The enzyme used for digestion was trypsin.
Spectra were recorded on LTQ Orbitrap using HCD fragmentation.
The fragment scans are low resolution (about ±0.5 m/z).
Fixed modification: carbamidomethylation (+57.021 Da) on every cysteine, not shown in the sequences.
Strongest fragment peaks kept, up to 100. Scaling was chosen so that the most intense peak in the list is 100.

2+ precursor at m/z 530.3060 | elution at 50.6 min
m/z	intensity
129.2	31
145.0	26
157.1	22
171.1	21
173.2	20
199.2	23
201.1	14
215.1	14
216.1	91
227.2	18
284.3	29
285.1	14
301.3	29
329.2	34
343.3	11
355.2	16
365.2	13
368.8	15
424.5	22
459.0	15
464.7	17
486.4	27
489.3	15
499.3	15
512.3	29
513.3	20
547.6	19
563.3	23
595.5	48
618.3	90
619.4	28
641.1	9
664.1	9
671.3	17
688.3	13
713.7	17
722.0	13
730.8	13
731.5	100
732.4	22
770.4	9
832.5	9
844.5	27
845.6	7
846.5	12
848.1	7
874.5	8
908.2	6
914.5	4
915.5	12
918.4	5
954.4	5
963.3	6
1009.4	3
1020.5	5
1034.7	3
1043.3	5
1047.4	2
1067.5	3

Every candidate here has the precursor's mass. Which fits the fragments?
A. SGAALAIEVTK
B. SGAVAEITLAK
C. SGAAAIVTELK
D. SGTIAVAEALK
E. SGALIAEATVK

E
Compare the matched b and y ions: 6 for A, 5 for B, 6 for C, 3 for D and 11 for E.

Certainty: 99%
Labelled peaks:
  547.6 y5
  618.3 y6
  731.5 y7
  844.5 y8
  915.5 y9
  145.0 b2
  216.1 b3
  329.2 b4
  129.2 y1-18
  954.4 y10-18
  301.3 a4
  619.4 y6 iso1
  732.4 y7 iso1
  845.6 y8 iso1